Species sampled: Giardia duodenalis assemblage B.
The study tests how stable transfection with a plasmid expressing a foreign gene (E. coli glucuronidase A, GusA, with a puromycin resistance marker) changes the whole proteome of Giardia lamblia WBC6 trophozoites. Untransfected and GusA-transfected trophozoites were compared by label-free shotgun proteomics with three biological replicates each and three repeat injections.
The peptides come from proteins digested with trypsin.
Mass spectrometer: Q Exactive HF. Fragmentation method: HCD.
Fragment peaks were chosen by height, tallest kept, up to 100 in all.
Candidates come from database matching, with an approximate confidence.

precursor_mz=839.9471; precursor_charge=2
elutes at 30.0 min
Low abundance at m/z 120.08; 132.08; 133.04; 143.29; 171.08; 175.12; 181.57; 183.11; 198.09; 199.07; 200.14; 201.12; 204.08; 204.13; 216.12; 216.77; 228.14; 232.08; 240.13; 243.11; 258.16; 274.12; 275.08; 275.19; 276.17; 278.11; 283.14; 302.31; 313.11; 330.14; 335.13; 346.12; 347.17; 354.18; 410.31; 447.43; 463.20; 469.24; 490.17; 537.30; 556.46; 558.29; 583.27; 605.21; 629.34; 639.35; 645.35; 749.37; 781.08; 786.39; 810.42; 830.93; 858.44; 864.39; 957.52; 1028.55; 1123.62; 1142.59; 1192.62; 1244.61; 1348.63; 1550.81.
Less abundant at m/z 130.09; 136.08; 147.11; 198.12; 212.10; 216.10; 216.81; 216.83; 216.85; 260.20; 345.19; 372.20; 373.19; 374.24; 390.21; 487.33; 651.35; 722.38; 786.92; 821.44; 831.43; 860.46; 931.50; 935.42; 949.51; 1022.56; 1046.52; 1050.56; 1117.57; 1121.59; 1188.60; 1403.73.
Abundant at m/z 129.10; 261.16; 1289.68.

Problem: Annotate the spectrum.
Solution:
imm. F: 120.08
y1-18: 129.10
y1-17: 130.09
imm. Y: 136.08
y1: 147.11
int. NL-28: 200.14
int. NP: 212.10
int. NL: 228.14
int. PAA: 240.13
b2-18: 258.16
y2: 260.20
b2: 276.17
int. YN: 278.11
int. NPA: 283.14
int. NPAA: 354.18
b3-18: 372.20
b3-17: 373.19
y3: 374.24
b3: 390.21
int. PAATGA: 469.24
y4: 537.30
b5: 558.29
b6: 629.34
y14^2: 645.35
y6: 651.35
y7: 722.38
y8: 821.44
p-17^2: 831.43
b9: 858.44
y10: 949.51
b10: 957.52
b11: 1028.55
y11: 1050.56
y12: 1121.59
b13: 1142.59
y13: 1192.62
y14: 1289.68
y15: 1403.73
y16: 1550.81

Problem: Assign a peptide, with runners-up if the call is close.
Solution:
  KFNPAATGAVAGGYNLK - near certain

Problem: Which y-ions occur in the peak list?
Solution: y1, y2, y3, y4, y6, y7, y8, y10, y11, y12, y13, y14, y15 and y16.